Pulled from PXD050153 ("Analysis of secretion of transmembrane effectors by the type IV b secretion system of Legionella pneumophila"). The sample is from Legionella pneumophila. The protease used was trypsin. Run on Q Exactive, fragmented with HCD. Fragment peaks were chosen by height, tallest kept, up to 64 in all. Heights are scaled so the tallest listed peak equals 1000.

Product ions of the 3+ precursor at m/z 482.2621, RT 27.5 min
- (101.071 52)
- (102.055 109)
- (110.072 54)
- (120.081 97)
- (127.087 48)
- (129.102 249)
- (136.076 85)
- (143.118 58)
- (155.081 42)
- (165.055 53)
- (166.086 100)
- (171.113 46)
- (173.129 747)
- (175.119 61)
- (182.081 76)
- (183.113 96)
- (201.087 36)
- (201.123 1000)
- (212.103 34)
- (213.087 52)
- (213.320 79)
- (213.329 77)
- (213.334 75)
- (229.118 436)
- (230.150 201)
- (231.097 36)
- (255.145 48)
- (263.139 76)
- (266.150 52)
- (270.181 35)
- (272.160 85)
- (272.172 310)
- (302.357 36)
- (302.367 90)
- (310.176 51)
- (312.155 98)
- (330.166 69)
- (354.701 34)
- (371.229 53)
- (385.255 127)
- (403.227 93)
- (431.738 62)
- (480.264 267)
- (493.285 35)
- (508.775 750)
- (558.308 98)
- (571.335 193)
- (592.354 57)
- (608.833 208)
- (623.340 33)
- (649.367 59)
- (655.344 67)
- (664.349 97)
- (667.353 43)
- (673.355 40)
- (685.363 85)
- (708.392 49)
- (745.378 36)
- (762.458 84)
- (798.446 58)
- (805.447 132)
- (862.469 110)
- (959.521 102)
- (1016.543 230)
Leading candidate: VETVGPGPHWIPR
Match confidence: 99%
Mods: none; Source protein: Protein HflK (hflK, Q5ZY88); Peptide ends: one end was not made by the enzyme; Order not shown by the fragments: none
Assignments: imm(E) 102.055, imm(H) 110.072, internal-GP-CO 127.087, internal-GP 155.081, y_1 175.119, a_2 201.123, internal-GPG 212.103, internal-ET-H2O 213.087, b_2 229.118, internal-ET 231.097, y_2-NH3 255.145, y_2 272.172, b_3-H2O 312.155, b_3 330.166, y_5++ 354.701, y_3 385.255, y_6++ 403.227, y_7++ 431.738, y_8++ 480.264, y_9++ 508.775, y_10++ 558.308, y_4 571.335, y_11++ 608.833, y_12-H2O++ 664.349, y_12++ 673.355, y_5 708.392, y_6 805.447, y_7 862.469, y_8 959.521, y_9 1016.543